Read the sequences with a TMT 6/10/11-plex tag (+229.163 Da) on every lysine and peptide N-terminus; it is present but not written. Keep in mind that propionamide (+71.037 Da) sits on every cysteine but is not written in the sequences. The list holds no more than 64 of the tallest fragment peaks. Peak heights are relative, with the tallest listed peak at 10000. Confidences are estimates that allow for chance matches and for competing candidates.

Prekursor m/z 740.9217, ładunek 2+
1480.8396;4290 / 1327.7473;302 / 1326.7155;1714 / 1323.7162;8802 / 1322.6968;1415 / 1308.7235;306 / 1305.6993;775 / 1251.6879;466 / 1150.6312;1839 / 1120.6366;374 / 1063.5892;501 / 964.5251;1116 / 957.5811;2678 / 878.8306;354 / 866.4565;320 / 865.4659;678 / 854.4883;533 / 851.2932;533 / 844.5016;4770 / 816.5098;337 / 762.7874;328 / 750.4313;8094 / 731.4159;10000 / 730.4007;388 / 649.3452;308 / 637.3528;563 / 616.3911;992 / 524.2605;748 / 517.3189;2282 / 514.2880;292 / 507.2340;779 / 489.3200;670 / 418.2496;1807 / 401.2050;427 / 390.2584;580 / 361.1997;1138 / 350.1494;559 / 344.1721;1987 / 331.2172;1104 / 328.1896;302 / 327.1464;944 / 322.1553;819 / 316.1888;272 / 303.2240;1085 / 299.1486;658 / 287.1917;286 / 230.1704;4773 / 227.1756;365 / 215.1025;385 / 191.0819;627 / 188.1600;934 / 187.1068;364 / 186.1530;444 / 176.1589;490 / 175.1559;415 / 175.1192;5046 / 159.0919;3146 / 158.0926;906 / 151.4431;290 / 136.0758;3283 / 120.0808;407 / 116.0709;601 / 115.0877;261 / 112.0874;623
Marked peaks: 112.0874 = imm(R-NH3), 136.0758 = imm(Y), 158.0926 = y1-NH3, 159.0919 = imm(W), 175.1192 = y1, 187.1068 = internal SV, 215.1025 = internal VD, 227.1756 = internal LL, 230.1704 = intact tag, 303.2240 = a1, 322.1553 = internal YW-CO, 328.1896 = internal VDL, 331.2172 = b1, 344.1721 = y2-NH3, 350.1494 = internal YW, 361.1997 = y2, 390.2584 = a2, 401.2050 = internal SVVD, 418.2496 = b2, 489.3200 = a3, 507.2340 = y3-NH3, 517.3189 = b3, 524.2605 = y3, 616.3911 = b4, 637.3528 = y4, 731.4159 = b5, 750.4313 = y5, 816.5098 = a6, 844.5016 = b6, 865.4659 = y6, 957.5811 = b7, 964.5251 = y7, 1063.5892 = y8, 1120.6366 = b8, 1150.6312 = y9, 1480.8396 = prec
Interpretation: TSVVDLLYWR - 99%
Chemical formula: C67[13C]4H110N15[15N]O18; Monoisotopic mass: 1479.8289 Da; Error: -0.0 ppm; Explained intensity: 75%; Observed mass: 1479.829 Da

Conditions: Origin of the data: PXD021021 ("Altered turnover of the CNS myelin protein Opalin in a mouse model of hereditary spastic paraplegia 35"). The specimen is from Mus musculus. Conditions of this sample: material: brain myelin; mixed conditions: wild type and FA2H knockout at 6, 13 and 17 months. Digested with trypsin. The spectra were recorded on LTQ Orbitrap Velos. Note that fragments of known charge are reported as if singly charged.